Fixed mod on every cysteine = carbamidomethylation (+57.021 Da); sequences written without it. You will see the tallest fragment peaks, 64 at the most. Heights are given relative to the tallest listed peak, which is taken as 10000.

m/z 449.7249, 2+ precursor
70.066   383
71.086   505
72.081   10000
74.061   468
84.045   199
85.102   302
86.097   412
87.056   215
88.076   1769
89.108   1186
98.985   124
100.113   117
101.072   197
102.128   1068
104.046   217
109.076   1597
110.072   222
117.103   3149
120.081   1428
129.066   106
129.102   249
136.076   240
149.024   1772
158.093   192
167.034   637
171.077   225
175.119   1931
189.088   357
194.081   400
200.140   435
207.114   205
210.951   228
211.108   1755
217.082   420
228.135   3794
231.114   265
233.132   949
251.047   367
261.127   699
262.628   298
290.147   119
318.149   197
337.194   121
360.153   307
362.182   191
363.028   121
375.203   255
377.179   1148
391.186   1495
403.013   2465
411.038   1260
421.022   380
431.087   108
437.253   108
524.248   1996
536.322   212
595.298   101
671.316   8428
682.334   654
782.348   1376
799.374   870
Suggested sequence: VQFFSDR (0.99)
Calculated mass: 897.4345 Da
Source protein: Hemelipoglycoprotein, putative (IscW_ISCW012424, B7QGE3)
Protein's organism: Ixodes scapularis
Stretches of unproven order: none
What each peak is:
mz,ion
72.081,imm. V
671.316,y5
228.135,b2
524.248,y4
175.119,y1
211.108,b2-NH3
391.186,y6-H2O²⁺
120.081,imm. F
782.348,y6-NH3
377.179,y3
799.374,y6
200.140,a2
360.153,y3-NH3
262.628,y4²⁺
375.203,b3
84.045,imm. Q-NH3
101.072,imm. Q
158.093,y1-NH3
290.147,y2

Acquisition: Sample details: organism: Ixodes scapularis; material: saliva. Proteolytic enzyme: trypsin. MS used: Q Exactive.